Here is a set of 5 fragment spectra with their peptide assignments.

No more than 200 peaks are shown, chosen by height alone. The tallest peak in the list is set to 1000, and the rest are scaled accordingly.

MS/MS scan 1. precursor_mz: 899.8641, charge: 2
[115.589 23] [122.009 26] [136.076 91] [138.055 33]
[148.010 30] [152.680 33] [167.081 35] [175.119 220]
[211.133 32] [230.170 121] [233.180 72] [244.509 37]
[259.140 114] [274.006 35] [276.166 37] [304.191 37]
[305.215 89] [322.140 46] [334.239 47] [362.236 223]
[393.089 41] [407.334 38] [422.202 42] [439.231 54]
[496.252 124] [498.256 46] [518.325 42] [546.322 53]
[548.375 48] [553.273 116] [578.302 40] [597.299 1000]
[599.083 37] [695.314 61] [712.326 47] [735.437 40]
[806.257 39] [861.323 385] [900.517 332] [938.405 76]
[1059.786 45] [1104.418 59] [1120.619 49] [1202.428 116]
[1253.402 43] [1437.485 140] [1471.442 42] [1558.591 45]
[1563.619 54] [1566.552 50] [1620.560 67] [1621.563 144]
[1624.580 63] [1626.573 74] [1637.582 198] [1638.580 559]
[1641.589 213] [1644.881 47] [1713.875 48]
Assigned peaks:
  175.119 y1 +R
  276.166 y2 +T
  439.231 y3 +Y
  496.252 y4 +G
  597.299 y5 +T
  712.326 y6 +D
  861.323 y7 +C[+45.9877]
  1104.418 y9 +QD
  1253.402 y10 +C[+45.9877]
  1437.485 y12 +PS
  362.236 b1 +[+304.2071]-G
  546.322 b3 +PS
  695.314 b4 +C[+45.9877]
  938.405 b6 +QD
  1202.428 b8 +C[+45.9877]D
  259.140 y2-NH3
  422.202 y3-NH3
  334.239 a1
  518.325 a3
  322.140 TGY internal
  393.089 C[+45.9877]QD internal
  136.076 immonium Y
  305.215 cleaved tag
Shortlist:
- [+304.2071]-GPSC[+45.9877]QDC[+45.9877]DTGYTR: probable, 90%

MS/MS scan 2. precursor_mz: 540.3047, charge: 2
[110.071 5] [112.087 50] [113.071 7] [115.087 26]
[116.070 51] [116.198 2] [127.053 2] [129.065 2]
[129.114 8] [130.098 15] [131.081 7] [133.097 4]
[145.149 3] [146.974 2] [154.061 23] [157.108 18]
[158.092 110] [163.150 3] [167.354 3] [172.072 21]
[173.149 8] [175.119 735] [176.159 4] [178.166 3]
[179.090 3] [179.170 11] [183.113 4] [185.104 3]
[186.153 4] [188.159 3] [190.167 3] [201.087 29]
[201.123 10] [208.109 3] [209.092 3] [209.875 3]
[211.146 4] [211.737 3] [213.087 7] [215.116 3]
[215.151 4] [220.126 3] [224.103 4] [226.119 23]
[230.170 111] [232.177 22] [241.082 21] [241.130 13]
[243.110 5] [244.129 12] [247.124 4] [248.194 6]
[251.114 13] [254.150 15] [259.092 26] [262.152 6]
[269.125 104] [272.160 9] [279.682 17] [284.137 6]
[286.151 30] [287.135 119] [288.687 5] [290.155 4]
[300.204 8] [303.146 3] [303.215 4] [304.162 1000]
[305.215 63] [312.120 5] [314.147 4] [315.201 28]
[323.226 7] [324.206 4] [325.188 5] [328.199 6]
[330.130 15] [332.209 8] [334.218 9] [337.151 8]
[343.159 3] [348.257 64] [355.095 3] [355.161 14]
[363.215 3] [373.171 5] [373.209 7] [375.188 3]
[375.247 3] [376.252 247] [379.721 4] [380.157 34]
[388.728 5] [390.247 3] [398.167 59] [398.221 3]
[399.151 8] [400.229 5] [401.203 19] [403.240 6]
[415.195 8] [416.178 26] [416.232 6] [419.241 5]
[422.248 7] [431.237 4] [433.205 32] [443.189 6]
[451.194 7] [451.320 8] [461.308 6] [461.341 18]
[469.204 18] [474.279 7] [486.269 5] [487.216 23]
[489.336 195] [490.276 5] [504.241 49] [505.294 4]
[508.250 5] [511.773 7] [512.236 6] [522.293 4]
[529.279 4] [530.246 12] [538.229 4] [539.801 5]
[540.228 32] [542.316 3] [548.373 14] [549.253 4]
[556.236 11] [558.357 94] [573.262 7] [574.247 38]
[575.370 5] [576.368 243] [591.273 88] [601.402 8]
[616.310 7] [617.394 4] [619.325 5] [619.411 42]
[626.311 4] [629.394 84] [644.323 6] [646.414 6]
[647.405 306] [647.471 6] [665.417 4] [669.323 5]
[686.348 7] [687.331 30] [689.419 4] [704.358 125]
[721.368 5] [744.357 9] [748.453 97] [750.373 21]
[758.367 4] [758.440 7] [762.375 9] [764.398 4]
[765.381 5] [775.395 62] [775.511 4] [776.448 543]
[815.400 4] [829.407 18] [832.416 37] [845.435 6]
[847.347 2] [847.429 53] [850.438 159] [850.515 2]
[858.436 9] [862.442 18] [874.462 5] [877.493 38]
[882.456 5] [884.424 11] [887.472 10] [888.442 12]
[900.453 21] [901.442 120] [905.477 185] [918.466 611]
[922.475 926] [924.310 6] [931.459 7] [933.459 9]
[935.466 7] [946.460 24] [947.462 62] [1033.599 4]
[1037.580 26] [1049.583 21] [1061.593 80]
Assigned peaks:
  175.119 y1 +R
  304.162 y2 +E
  433.205 y3 +E
  504.241 y4 +A
  591.273 y5 +S
  704.358 y6 +L
  376.252 b1 +[+304.2071]-A
  489.336 b2 +L
  576.368 b3 +S
  647.405 b4 +A
  776.448 b5 +E
  157.108 y1-H2O
  158.092 y1-NH3
  286.151 y2-H2O
  287.135 y2-NH3
  415.195 y3-H2O
  416.178 y3-NH3
  487.216 y4-NH3
  573.262 y5-H2O
  574.247 y5-NH3
  686.348 y6-H2O
  687.331 y6-NH3
  558.357 b3-H2O
  629.394 b4-H2O
  758.440 b5-H2O
  887.472 b6-H2O
  348.257 a1
  461.341 a2
  548.373 a3
  619.411 a4
  748.453 a5
  183.113 LS-H2O internal
  201.087 AE internal
  201.123 LS internal
  241.082 EE-H2O internal
  254.150 LSA-H2O internal
  259.092 EE internal
  272.160 LSA internal
  312.120 AEE-H2O internal
  330.130 AEE internal
  401.203 LSAE internal
  112.087 immonium R-NH3
  129.114 immonium R
  305.215 cleaved tag
Shortlist:
- [+304.2071]-ALSAEER: confident, 99%
Modified residues: a TMTpro tag on the N-terminus
Monoisotopic mass: 1078.5943 Da
Precursor mass error: +0.5 ppm

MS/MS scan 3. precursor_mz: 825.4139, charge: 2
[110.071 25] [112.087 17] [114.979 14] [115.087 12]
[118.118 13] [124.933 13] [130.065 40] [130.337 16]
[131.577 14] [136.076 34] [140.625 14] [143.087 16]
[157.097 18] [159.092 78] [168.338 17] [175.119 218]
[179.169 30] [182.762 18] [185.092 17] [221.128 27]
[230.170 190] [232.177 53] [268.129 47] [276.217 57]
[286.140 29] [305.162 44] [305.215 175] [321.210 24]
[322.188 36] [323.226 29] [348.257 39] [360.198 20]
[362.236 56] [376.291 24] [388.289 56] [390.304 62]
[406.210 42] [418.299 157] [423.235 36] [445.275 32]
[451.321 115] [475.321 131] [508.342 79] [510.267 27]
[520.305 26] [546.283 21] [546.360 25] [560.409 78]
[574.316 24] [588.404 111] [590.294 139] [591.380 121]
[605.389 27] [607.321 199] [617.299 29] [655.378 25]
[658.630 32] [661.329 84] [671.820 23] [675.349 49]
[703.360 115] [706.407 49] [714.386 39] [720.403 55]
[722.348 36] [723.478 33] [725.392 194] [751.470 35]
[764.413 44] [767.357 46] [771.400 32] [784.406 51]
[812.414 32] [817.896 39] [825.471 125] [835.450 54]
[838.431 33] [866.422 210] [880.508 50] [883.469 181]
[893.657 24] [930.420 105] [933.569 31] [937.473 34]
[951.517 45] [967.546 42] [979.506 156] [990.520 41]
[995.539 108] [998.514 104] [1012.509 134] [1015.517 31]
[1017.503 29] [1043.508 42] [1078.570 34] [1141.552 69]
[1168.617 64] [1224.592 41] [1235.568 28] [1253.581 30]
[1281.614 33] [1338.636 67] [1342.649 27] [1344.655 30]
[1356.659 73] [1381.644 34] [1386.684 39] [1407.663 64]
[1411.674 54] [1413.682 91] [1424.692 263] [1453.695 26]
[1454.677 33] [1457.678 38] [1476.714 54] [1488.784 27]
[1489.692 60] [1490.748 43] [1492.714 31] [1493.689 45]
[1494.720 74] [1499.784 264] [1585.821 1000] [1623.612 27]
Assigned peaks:
  175.119 y1 +R
  322.188 y2 +F
  423.235 y3 +T
  510.267 y4 +S
  607.321 y5 +P
  720.403 y6 +I
  883.469 y7 +Y
  1012.509 y8 +E
  1141.552 y9 +E
  362.236 b1 +[+304.2071]-G
  767.357 b4 +M[+15.9949]EE
  930.420 b5 +Y
  1043.508 b6 +I
  305.162 y2-NH3
  406.210 y3-NH3
  590.294 y5-NH3
  1224.592 y10-CH4SO
  445.275 b2-CH4SO
  574.316 b3-CH4SO
  703.360 b4-CH4SO
  866.422 b5-CH4SO
  979.506 b6-CH4SO
  112.087 immonium R-NH3
  136.076 immonium Y
  305.215 cleaved tag
Shortlist:
- [+304.2071]-GM[+15.9949]EEYIPSTFR: confident, 99%
Modified residues: a TMTpro tag on the N-terminus and oxidation on M2
Monoisotopic mass: 1648.8091 Da
Precursor mass error: +2.5 ppm

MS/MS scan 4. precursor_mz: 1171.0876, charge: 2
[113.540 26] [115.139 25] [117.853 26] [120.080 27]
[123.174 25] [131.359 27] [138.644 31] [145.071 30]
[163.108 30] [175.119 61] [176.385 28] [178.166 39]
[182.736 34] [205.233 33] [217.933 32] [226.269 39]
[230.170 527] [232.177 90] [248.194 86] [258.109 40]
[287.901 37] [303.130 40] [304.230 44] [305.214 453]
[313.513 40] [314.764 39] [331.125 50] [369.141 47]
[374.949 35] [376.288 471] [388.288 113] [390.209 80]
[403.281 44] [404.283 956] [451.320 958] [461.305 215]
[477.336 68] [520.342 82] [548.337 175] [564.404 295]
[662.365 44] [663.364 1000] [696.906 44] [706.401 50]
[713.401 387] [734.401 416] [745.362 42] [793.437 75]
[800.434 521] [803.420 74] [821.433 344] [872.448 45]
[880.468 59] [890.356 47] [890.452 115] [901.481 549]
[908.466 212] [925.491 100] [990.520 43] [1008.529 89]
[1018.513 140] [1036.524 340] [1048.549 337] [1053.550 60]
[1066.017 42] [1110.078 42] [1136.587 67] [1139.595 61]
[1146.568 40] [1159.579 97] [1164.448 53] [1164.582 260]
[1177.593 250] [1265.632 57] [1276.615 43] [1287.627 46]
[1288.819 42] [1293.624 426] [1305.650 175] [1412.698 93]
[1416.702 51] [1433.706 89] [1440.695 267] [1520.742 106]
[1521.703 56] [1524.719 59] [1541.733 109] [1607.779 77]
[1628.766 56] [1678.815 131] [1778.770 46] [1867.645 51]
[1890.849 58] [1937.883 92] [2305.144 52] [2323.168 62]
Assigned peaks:
  451.320 y1 +K[+304.2071]
  564.404 y2 +L
  713.401 y3 +C[+45.9877]
  800.434 y4 +S
  901.481 y5 +T
  1048.549 y6 +F
  1177.593 y7 +E
  1305.650 y8 +Q
  1433.706 y9 +Q
  1520.742 y10 +S
  1607.779 y11 +S
  1678.815 y12 +A
  1937.883 y15 +GSD
  404.283 b1 +[+304.2071]-V
  461.305 b2 +G
  548.337 b3 +S
  663.364 b4 +D
  734.401 b5 +A
  821.433 b6 +S
  908.466 b7 +S
  1036.524 b8 +Q
  1164.582 b9 +Q
  1293.624 b10 +E
  1440.695 b11 +F
  1541.733 b12 +T
  1628.766 b13 +S
  1890.849 b15 +C[+45.9877]L
  1159.579 y7-H2O
  803.420 b6-H2O
  890.452 b7-H2O
  1018.513 b8-H2O
  1146.568 b9-H2O
  1524.719 b12-NH3
  376.288 a1
  520.342 a3
  706.401 a5
  793.437 a6
  880.468 a7
  1008.529 a8
  1136.587 a9
  1265.632 a10
  1412.698 a11
  258.109 QE internal
  303.130 SSQ internal
  331.125 GSDA internal
  120.080 immonium F
  305.214 cleaved tag
Shortlist:
- [+304.2071]-VGSDASSQQEFTSC[+45.9877]LK[+304.2071]: probable, 90%

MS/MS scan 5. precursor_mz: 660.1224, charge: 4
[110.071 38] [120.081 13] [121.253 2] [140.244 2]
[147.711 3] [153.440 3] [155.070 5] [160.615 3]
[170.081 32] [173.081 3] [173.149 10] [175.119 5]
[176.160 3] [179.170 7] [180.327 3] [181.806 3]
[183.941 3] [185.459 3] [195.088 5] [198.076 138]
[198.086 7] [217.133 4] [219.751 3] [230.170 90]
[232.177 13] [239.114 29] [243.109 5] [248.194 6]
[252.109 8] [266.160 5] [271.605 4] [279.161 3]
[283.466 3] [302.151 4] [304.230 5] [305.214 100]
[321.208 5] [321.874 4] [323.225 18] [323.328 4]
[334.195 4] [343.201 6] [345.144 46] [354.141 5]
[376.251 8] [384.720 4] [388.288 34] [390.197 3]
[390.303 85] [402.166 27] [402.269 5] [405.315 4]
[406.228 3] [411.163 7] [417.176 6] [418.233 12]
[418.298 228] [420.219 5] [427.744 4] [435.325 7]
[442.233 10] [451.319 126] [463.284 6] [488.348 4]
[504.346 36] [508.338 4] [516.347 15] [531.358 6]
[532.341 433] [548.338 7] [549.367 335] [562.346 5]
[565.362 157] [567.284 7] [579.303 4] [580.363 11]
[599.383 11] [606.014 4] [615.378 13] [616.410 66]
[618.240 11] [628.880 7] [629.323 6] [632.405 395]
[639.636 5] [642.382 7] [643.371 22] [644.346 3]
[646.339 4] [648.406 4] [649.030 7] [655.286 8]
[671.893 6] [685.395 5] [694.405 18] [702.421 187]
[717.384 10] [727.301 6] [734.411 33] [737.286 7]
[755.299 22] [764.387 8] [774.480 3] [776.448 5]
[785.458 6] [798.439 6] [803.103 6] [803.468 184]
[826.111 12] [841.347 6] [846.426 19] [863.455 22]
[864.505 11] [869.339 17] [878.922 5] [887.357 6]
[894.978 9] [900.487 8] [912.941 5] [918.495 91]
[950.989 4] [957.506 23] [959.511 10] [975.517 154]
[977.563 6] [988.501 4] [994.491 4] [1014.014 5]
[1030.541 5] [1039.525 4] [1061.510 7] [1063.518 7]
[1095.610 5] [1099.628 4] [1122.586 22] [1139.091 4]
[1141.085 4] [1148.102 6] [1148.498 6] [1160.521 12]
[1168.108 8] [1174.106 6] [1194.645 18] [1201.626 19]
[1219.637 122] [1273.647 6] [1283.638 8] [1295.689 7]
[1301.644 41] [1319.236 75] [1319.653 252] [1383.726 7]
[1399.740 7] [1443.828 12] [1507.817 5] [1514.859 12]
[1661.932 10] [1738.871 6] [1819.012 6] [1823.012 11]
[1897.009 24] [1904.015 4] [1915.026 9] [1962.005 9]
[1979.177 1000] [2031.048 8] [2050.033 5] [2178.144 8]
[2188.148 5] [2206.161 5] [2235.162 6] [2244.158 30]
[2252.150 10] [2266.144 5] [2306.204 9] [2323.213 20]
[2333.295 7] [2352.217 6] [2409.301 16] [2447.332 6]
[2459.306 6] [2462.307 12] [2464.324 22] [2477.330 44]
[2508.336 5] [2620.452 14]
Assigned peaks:
  451.319 y1 +K[+304.2071]
  580.363 y2 +E
  694.405 y3 +N
  671.893 y6^2 +SK[+304.2071]E
  1443.828 y7 +T
  1514.859 y8 +A
  1661.932 y9 +F
  376.251 b1 +[+304.2071]-A
  463.284 b2 +S
  734.411 b4 +RD
  863.455 b5 +E
  1194.645 b8 +IFA
  1295.689 b9 +T
  562.346 y2-H2O
  717.384 b4-NH3
  846.426 b5-NH3
  959.511 b6-NH3
  1319.236 precursor^2
  120.081 immonium F
  305.214 cleaved tag
Shortlist:
- [+304.2071]-ASRDEIFATSK[+304.2071]ENEK[+304.2071]: probable, 90%
Modified residues: a TMTpro tag on the N-terminus, a TMTpro tag on K11 and a TMTpro tag on K15
Monoisotopic mass: 2636.4591 Da
Precursor mass error: +0.5 ppm

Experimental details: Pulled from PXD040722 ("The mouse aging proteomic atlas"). Species: Mus musculus. The enzyme used for digestion was trypsin. These spectra were measured on Orbitrap Fusion Lumos.